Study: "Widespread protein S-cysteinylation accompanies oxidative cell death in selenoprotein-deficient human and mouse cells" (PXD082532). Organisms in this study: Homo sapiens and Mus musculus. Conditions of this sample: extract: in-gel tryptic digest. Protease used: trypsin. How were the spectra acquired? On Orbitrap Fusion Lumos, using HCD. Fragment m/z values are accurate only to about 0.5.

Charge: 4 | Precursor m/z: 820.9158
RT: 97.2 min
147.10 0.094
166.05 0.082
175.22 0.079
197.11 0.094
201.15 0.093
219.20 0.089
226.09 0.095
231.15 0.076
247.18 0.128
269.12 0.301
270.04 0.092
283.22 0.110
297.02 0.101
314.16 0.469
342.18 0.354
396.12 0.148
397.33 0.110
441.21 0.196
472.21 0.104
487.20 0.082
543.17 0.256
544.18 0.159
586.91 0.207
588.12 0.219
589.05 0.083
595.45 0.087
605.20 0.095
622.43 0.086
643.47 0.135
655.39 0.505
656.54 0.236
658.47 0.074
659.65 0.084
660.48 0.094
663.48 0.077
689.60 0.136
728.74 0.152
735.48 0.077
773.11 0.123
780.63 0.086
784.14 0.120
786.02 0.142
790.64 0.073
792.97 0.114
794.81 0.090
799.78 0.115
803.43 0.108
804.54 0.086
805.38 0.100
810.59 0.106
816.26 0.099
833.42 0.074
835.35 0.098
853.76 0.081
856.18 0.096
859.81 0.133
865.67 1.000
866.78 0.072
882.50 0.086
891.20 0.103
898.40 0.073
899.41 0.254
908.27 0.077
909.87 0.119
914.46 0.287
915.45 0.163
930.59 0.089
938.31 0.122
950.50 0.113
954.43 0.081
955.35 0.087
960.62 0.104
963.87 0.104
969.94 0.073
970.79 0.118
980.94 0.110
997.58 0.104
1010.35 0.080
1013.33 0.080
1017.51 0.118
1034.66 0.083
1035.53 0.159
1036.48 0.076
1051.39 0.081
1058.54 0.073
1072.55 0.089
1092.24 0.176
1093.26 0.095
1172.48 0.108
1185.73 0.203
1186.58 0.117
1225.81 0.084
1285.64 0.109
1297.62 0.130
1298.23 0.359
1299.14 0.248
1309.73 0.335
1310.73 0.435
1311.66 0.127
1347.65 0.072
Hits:
1. C[Nethylmaleimide]IVM[Oxidation]VPQWGTHQTVHLPGQLPQHEYLK: 99%
Calculated monoisotopic mass: 3279.6321 Da | Share of listed intensity explained: 29% | Backbone bonds with an ion: 12 of 26 | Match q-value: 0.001 | From protein: Pre-mRNA-processing-splicing factor 8 (PRPF8, Q6P2Q9) | Position in protein: 2144-2170 | Organism: Homo sapiens | Neutral mass: 3279.634 Da | Residues whose order the peaks leave open: C1-I2, G9-T10, H11-V14, H15-L16, P17-L20, P21-L26
Marked peaks:
147.10 y1
201.15 a1
314.16 a2
342.18 b2
441.21 b3
655.39 y11 2+
780.63 y13 2+
790.64 y20 3+
833.42 y21 3+
865.67 y22 3+
914.46 y7
915.45 y7 13C
1013.33 y17 2+
1092.24 y19 2+
1297.62 y22 2+
1309.73 y11
1347.65 y23 2+